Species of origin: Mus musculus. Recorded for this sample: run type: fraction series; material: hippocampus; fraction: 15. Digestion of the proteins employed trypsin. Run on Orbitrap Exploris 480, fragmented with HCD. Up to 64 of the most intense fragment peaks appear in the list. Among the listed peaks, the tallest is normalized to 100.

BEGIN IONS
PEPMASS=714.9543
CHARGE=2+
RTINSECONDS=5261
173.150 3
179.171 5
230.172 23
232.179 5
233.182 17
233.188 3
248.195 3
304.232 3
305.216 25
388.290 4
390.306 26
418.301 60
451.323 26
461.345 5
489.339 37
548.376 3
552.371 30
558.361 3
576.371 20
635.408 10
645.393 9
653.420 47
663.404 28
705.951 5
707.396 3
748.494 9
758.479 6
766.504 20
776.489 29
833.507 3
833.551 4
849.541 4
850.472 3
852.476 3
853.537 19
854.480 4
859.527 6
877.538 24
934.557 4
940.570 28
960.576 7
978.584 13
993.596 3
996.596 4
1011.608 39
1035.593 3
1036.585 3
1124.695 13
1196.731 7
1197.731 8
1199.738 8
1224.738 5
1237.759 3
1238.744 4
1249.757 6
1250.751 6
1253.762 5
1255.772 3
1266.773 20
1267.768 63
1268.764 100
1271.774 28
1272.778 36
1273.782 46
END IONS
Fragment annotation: y1 = 451.32; y2 = 552.37; y3 = 653.42; y4 = 766.50; y5 = 853.54; y6 = 940.57; y7 = 1011.61; b1 = 418.30; b2 = 489.34; b3 = 576.37; b4 = 663.40; b5 = 776.49; b6 = 877.54; b7 = 978.58; y3-H2O = 635.41; y4-H2O = 748.49; y7-H2O = 993.60; b3-H2O = 558.36; b4-H2O = 645.39; b5-H2O = 758.48; b6-H2O = 859.53; b7-H2O = 960.58; a1 = 390.31; a2 = 461.35; a3 = 548.38; a6 = 849.54; prec-H2O^2 = 705.95; cleaved tag = 305.22
Best hit: [TMTpro]-LASSLTTK[TMTpro]
Probability: 99%
PTMs: a TMTpro tag on the N-terminus and a TMTpro tag on K8 | Elemental formula: C51[13C]14H115N11[15N]4O19 | Share of listed intensity explained: 54% | Protein's organism: Mus musculus | Residues whose order the peaks leave open: none